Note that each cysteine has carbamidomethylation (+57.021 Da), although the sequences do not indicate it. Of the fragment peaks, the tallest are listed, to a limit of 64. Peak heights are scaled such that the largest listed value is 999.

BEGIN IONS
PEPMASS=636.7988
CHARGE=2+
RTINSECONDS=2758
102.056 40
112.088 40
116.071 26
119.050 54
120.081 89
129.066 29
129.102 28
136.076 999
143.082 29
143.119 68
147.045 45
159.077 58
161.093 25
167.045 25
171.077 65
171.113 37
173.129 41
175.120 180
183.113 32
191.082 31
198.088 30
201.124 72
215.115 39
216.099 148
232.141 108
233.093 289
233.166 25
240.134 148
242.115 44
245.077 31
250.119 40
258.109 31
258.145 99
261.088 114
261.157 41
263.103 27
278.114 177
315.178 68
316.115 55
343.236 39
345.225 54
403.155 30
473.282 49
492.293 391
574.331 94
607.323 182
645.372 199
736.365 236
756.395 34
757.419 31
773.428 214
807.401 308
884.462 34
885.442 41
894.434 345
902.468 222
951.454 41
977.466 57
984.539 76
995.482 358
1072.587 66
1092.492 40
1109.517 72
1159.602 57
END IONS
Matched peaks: 102.056 imm(E), 112.088 imm(R-NH3), 120.081 imm(F), 136.076 imm(Y), 143.119 internal-LG-CO, 159.077 internal-SA, 171.113 internal-LG, 175.120 y1, 198.088 internal-NT-H2O, 215.115 y2-NH3, 216.099 internal-NT, 232.141 y2, 245.077 internal-ED, 250.119 a2, 261.088 b2-NH3, 263.103 internal-DF, 278.114 b2, 316.115 internal-AED, 345.225 y3, 492.293 y4, 607.323 y5, 736.365 y6, 807.401 y7, 894.434 y8, 977.466 y9-H2O, 995.482 y9, 1092.492 y10-NH3, 1109.517 y10
Candidate: YNTSAEDFLGR
Certainty: confident
Close rivals: none found
Modifications: none
Molecular formula: C55H81N15O20
Error: +3.8 ppm
Share of listed intensity explained: 64%
Cleavages seen: 10 of 10
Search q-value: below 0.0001
Further peaks fit a co-eluting peptide: LSGLEQATNALR [z=2] - 201.124 b2, 258.145 b3, 473.282 y4, 574.331 y5, 645.372 y6, 773.428 y7, 902.468 y8

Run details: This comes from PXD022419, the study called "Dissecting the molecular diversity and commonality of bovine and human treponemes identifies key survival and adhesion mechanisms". Sample details: material: cell pellet. The protein sample was treated with trypsin for digestion. Tandem mass spectra were obtained on Q Exactive.